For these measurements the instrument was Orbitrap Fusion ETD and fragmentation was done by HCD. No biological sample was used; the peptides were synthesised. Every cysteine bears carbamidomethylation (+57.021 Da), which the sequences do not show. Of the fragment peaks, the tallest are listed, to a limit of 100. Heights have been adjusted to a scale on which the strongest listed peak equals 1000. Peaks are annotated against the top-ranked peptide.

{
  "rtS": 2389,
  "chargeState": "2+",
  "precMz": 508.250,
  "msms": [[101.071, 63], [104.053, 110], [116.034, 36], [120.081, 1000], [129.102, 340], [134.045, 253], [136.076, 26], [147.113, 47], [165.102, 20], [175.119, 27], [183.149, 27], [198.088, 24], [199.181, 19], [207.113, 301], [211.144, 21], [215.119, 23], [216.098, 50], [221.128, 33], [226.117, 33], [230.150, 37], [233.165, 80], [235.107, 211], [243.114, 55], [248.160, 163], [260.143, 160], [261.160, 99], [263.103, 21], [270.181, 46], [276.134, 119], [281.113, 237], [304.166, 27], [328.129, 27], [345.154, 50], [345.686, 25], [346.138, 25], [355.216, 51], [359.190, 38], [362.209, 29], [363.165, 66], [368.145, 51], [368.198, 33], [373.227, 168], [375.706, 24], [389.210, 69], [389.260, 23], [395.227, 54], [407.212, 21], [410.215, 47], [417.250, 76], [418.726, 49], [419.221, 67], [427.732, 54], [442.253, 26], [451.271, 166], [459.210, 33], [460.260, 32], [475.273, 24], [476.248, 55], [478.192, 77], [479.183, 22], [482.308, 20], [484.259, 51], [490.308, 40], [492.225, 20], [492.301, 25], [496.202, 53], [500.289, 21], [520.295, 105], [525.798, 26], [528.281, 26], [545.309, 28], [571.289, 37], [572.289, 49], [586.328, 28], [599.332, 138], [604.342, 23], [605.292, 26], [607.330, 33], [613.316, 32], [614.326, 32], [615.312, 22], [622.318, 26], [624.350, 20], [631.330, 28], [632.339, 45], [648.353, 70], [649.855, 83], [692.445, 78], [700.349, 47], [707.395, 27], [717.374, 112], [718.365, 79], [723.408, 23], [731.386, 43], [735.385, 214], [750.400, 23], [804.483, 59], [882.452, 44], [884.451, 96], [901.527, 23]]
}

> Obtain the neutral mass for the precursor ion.
First m/z − 1.00728, then × 2: 1014.485 Da.

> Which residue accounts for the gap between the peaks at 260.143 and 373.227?
Observed 113.084, residue mass 113.084, matched to leucine or isoleucine (L/I).

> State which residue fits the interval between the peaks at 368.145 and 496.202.
Measured gap 128.057 versus residue mass 128.059: a match to glutamine (Q).

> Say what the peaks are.
134.045,y1
281.113,y2
368.145,y3
496.202,y4
884.451,y7
260.143,b2
373.227,b3
520.295,b4
648.353,b5
735.385,b6
368.198,b6²⁺
882.452,b7
116.034,y1-H2O
263.103,y2-H2O
478.192,y4-H2O
243.114,b2-NH3
355.216,b3-H2O
631.330,b5-NH3
717.374,b6-H2O
718.365,b6-NH3
359.190,b6-H2O²⁺
492.301,a4
707.395,a6
198.088,int(QS-H2O)
207.113,int(SF-CO)
216.098,int(QS)
233.165,int(IF-CO)
235.107,int(SF)
261.160,int(IF)
276.134,int(FQ)
345.154,int(FQS-H2O)
363.165,int(FQS)
389.260,int(KIF)
476.248,int(IFQS)
101.071,immonium Q
104.053,immonium M
120.081,immonium F

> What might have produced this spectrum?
{"MKIFQSFD": "firm, 99%"}

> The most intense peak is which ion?
At m/z 120.081 the ion is immonium F, which denotes the immonium ion of phenylalanine.

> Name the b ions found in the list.
b2, b3, b4, b5, b6 and b7.

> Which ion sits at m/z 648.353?
The signal at m/z 648.353 is annotated b5: the first 5 residues (MKIFQ), charge 1+.